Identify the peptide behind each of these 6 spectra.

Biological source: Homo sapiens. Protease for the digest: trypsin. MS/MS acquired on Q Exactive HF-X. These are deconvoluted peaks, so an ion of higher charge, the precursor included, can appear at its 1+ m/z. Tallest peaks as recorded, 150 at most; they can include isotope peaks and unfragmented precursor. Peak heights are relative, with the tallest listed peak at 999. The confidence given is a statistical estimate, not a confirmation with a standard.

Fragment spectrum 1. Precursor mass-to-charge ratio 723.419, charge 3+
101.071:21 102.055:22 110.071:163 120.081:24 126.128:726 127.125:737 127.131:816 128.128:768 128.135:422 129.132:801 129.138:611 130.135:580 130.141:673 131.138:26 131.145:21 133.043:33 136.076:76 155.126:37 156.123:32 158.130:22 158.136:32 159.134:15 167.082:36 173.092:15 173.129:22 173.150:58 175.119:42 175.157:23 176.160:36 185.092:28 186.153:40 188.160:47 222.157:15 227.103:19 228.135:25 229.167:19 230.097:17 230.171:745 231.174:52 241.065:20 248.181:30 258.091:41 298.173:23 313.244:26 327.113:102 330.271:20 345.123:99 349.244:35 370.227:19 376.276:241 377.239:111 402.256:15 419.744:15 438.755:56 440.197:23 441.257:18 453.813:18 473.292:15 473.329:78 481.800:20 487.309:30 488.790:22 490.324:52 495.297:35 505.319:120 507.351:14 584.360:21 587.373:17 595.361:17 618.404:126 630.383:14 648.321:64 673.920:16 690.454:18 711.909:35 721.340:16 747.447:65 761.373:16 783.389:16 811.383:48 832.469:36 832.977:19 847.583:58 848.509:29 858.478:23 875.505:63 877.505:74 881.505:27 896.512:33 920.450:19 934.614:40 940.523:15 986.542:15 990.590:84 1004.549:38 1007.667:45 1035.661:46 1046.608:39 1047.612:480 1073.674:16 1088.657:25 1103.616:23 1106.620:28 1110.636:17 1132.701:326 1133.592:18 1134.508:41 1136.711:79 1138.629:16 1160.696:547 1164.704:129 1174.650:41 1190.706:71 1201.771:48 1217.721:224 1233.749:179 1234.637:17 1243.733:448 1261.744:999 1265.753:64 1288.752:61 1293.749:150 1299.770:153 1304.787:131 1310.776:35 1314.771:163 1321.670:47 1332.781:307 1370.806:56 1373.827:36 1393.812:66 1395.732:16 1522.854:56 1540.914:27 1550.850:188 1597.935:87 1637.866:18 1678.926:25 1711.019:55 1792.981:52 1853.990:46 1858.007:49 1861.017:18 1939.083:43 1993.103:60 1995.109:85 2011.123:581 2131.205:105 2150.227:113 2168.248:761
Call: [TMT6plex]-FLK[TMT6plex]STEEQELEK[TMT6plex]
Conf.: 99%
Matched peaks: 376.276 -> y1, 505.319 -> y2, 618.404 -> y3, 747.447 -> y4, 875.505 -> y5, 1004.549 -> y6, 1133.592 -> y7, 1234.637 -> y8, 1321.670 -> y9, 1678.926 -> y10, 896.512 -> y11^2, 377.239 -> b1, 490.324 -> b2, 847.583 -> b3, 934.614 -> b4, 1035.661 -> b5, 1164.704 -> b6, 1293.749 -> b7, 1550.850 -> b9, 832.469 -> b10^2, 1792.981 -> b11, 487.309 -> y2-H2O, 858.478 -> y5-NH3, 986.542 -> y6-H2O, 349.244 -> a1, 1007.667 -> a5, 1136.711 -> a6, 1265.753 -> a7, 1522.854 -> a9, 2168.248 -> p, 101.071 -> Imm-Q, 102.055 -> Imm-E, 120.081 -> Imm-F, 230.171 -> intact tag, 126.128 -> reporter, 127.125 -> reporter, 127.131 -> reporter, 128.128 -> reporter, 128.135 -> reporter, 129.132 -> reporter, 129.138 -> reporter, 130.135 -> reporter, 130.141 -> reporter, 131.138 -> reporter, 131.145 -> reporter, 231.174 -> intact tag isotope, 832.977 -> b10^2 isotope

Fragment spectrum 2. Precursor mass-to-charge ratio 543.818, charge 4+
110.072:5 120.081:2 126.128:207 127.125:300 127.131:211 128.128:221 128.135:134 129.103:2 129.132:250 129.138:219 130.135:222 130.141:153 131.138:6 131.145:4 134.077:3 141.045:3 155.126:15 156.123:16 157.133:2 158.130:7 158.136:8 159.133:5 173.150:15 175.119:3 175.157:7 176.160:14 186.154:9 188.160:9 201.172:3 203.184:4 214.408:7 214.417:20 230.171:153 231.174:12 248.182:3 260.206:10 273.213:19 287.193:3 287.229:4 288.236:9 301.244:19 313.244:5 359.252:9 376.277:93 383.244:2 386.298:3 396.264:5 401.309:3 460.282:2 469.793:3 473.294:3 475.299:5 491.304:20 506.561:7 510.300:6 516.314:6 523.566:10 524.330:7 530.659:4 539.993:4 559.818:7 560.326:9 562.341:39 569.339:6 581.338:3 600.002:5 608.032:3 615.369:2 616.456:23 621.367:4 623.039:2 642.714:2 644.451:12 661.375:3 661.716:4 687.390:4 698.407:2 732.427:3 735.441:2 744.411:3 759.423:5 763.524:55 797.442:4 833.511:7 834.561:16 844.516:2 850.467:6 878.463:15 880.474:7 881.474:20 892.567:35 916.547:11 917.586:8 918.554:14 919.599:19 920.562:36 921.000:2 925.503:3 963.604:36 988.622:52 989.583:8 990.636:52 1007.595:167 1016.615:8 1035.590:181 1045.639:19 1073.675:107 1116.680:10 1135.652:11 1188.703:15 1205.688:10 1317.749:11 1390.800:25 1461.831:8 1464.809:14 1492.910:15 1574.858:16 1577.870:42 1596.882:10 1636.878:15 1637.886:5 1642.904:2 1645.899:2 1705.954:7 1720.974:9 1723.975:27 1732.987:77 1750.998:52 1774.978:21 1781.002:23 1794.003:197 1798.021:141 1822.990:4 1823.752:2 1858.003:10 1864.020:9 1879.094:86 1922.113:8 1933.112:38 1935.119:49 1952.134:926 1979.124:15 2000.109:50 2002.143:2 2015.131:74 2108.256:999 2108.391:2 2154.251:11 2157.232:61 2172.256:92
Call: [TMT6plex]-GK[TMT6plex]FEDM[Oxidation]AK[TMT6plex]ADK[TMT6plex]
Conf.: 90%
Matched peaks: 376.277 -> y1, 491.304 -> y2, 562.341 -> y3, 919.599 -> y4, 990.636 -> y5, 569.339 -> y6^2, 287.193 -> b1, 644.451 -> b2, 396.264 -> b3^2, 920.562 -> b4, 1035.590 -> b5, 359.252 -> y1-NH3, 473.294 -> y2-H2O, 1073.675 -> y6-CH4SO, 1188.703 -> y7-CH4SO, 1317.749 -> y8-CH4SO, 1464.809 -> y9-CH4SO, 1732.987 -> b10-CH4SO, 616.456 -> a2, 763.524 -> a3, 892.567 -> a4, 1007.595 -> a5, 2172.256 -> p, 120.081 -> Imm-F, 230.171 -> intact tag, 126.128 -> reporter, 127.125 -> reporter, 127.131 -> reporter, 128.128 -> reporter, 128.135 -> reporter, 129.132 -> reporter, 129.138 -> reporter, 130.135 -> reporter, 130.141 -> reporter, 131.138 -> reporter, 131.145 -> reporter, 231.174 -> intact tag isotope

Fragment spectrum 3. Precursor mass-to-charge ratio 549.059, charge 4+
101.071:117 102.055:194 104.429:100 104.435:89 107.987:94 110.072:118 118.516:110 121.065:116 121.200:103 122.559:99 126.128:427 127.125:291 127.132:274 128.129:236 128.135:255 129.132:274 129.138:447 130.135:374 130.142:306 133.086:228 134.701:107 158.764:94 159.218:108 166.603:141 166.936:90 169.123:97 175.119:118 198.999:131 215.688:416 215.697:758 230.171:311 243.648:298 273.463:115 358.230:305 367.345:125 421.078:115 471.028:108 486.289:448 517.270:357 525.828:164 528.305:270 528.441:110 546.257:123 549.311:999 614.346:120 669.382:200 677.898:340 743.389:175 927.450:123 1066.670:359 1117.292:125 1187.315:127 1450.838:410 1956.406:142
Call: [TMT6plex]-QQQEPTGEPSPK[TMT6plex]RPR
Conf.: 90%
Matched peaks: 175.119 -> y1, 1066.670 -> y7, 1450.838 -> y11, 358.230 -> b1, 486.289 -> b2, 614.346 -> b3, 743.389 -> b4, 101.071 -> Imm-Q, 102.055 -> Imm-E, 230.171 -> intact tag, 126.128 -> reporter, 127.125 -> reporter, 127.132 -> reporter, 128.129 -> reporter, 128.135 -> reporter, 129.132 -> reporter, 129.138 -> reporter, 130.135 -> reporter, 130.142 -> reporter

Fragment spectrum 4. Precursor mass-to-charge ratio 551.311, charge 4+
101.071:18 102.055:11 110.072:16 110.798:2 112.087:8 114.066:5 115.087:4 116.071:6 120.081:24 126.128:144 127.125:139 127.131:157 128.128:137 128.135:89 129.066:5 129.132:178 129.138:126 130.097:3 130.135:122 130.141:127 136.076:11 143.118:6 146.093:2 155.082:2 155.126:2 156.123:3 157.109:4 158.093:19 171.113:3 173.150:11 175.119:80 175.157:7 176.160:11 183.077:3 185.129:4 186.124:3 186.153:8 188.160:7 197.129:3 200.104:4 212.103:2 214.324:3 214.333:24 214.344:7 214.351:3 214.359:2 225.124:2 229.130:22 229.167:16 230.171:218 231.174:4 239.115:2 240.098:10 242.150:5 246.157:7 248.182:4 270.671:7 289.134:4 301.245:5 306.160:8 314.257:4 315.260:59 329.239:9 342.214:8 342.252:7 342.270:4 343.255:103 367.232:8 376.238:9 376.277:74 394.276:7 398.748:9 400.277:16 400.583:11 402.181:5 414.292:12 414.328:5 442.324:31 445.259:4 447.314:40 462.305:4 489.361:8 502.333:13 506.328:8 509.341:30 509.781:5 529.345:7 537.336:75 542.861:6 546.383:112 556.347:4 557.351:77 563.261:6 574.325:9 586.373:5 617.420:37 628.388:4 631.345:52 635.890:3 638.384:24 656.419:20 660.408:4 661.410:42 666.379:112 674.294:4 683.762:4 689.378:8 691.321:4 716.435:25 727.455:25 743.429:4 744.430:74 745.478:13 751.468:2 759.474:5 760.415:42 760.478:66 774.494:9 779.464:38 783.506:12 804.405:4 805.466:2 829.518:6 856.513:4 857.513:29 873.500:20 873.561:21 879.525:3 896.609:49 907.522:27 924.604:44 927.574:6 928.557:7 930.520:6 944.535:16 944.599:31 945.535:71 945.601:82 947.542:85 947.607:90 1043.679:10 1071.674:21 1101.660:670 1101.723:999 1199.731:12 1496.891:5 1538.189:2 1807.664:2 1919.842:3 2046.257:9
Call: [TMT6plex]-LK[TMT6plex]SHFQAQLQQEMR
Conf.: 90%
Matched peaks: 175.119 -> y1, 306.160 -> y2, 563.261 -> y4, 691.321 -> y5, 804.405 -> y6, 343.255 -> b1, 394.276 -> b3^2, 924.604 -> b4, 1071.674 -> b5, 1199.731 -> b6, 400.583 -> b6^3, 635.890 -> b7^2, 157.109 -> y1-H2O, 158.093 -> y1-NH3, 289.134 -> y2-NH3, 674.294 -> y5-NH3, 315.260 -> a1, 896.609 -> a4, 1043.679 -> a5, 101.071 -> Imm-Q, 102.055 -> Imm-E, 110.072 -> Imm-H, 112.087 -> Imm-R-NH3, 120.081 -> Imm-F, 230.171 -> intact tag, 126.128 -> reporter, 127.125 -> reporter, 127.131 -> reporter, 128.128 -> reporter, 128.135 -> reporter, 129.132 -> reporter, 129.138 -> reporter, 130.135 -> reporter, 130.141 -> reporter, 231.174 -> intact tag isotope

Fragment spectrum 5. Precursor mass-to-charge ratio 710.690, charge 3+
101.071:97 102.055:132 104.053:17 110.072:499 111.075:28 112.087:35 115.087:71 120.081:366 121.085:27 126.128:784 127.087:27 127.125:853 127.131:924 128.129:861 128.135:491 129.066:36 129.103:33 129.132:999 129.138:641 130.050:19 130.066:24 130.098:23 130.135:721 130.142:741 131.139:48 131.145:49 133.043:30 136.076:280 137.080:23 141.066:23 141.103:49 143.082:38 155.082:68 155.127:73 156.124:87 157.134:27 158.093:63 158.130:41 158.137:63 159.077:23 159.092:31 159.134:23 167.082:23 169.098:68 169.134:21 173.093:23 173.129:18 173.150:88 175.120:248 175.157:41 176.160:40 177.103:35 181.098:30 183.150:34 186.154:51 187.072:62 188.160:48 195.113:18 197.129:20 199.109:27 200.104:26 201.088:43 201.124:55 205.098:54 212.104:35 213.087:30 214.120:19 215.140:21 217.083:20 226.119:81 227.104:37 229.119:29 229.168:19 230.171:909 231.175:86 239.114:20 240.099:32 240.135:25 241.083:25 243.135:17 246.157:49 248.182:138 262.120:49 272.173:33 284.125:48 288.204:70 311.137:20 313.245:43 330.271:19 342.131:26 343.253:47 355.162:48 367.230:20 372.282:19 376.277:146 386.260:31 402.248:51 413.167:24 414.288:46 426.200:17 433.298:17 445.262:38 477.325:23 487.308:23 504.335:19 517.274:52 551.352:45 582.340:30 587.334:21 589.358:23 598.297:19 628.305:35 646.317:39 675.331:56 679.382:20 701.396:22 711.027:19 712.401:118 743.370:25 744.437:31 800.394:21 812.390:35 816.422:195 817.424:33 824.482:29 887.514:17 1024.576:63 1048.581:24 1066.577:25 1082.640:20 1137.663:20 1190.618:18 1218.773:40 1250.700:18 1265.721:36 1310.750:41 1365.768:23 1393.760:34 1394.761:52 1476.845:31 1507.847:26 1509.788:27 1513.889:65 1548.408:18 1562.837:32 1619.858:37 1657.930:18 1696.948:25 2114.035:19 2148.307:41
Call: [TMT6plex]-RWEDIFNQHEEELR
Conf.: 90%
Matched peaks: 175.120 -> y1, 288.204 -> y2, 675.331 -> y5, 812.390 -> y6, 701.396 -> b3, 816.422 -> b4, 1190.618 -> b7, 158.093 -> y1-NH3, 101.071 -> Imm-Q, 102.055 -> Imm-E, 110.072 -> Imm-H, 112.087 -> Imm-R-NH3, 120.081 -> Imm-F, 159.092 -> Imm-W, 230.171 -> intact tag, 126.128 -> reporter, 127.125 -> reporter, 127.131 -> reporter, 128.129 -> reporter, 128.135 -> reporter, 129.132 -> reporter, 129.138 -> reporter, 130.135 -> reporter, 130.142 -> reporter, 131.139 -> reporter, 131.145 -> reporter, 111.075 -> Imm-H isotope, 121.085 -> Imm-F isotope, 231.175 -> intact tag isotope, 817.424 -> b4 isotope

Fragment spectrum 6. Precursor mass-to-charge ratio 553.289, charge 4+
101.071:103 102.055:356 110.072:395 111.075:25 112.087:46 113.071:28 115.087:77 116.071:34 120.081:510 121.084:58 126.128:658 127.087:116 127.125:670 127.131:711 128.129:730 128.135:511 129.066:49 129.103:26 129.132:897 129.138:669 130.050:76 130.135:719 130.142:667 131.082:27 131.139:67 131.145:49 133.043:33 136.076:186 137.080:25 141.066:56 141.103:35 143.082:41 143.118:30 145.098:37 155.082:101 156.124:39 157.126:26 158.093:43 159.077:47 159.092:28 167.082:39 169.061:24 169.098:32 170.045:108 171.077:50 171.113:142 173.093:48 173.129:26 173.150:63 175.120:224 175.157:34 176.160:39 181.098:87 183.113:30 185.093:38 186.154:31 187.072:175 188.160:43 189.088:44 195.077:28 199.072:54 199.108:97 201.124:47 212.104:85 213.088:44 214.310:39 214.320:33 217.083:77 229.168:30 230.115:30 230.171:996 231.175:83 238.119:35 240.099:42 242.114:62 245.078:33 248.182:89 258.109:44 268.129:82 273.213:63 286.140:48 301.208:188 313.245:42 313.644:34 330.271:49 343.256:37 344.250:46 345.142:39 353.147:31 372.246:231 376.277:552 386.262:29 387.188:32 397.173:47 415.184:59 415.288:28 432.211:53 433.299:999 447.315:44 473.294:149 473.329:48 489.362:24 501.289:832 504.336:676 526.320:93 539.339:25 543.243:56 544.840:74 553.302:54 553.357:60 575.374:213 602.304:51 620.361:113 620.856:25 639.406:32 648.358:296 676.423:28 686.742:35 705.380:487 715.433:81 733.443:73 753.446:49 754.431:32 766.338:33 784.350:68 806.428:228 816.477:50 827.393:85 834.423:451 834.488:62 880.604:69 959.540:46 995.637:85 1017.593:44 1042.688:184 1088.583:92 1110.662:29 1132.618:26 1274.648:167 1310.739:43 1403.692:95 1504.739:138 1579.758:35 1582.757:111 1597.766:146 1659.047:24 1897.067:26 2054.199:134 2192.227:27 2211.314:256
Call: [TMT6plex]-AAEFGEPTSEQTGTAAGK[TMT6plex]
Conf.: 99%
Matched peaks: 376.277 -> y1, 433.299 -> y2, 504.336 -> y3, 575.374 -> y4, 676.423 -> y5, 733.443 -> y6, 834.488 -> y7, 301.208 -> b1, 372.246 -> b2, 501.289 -> b3, 648.358 -> b4, 705.380 -> b5, 834.423 -> b6, 415.288 -> y2-H2O, 715.433 -> y6-H2O, 816.477 -> y7-H2O, 273.213 -> a1, 344.250 -> a2, 473.294 -> a3, 620.361 -> a4, 806.428 -> a6, 115.087 -> int(AA-CO), 129.066 -> int(AG), 131.082 -> int(TG-CO), 141.066 -> int(TG-H2O), 143.082 -> int(AA), 145.098 -> int(TA-CO), 155.082 -> int(TA-H2O), 159.077 -> int(TG), 169.061 -> int(GE-H2O), 171.077 -> int(TS-H2O), 171.113 -> int(PT-CO), 173.093 -> int(TA), 181.098 -> int(PT-H2O), 187.072 -> int(GE), 189.088 -> int(TS), 199.072 -> int(SE-H2O), 199.108 -> int(PT), 212.104 -> int(QT-H2O), 217.083 -> int(SE), 230.115 -> int(QT), 240.099 -> int(EQ-H2O), 258.109 -> int(EQ), 268.129 -> int(PTS-H2O), 286.140 -> int(PTS), 345.142 -> int(SEQ), 415.184 -> int(EPTS), 543.243 -> int(PTSEQ), 101.071 -> Imm-Q, 102.055 -> Imm-E, 120.081 -> Imm-F, 230.171 -> intact tag, 126.128 -> reporter, 127.125 -> reporter, 127.131 -> reporter, 128.129 -> reporter, 128.135 -> reporter, 129.132 -> reporter, 129.138 -> reporter, 130.135 -> reporter, 130.142 -> reporter, 131.139 -> reporter, 131.145 -> reporter, 121.084 -> Imm-F isotope, 231.175 -> intact tag isotope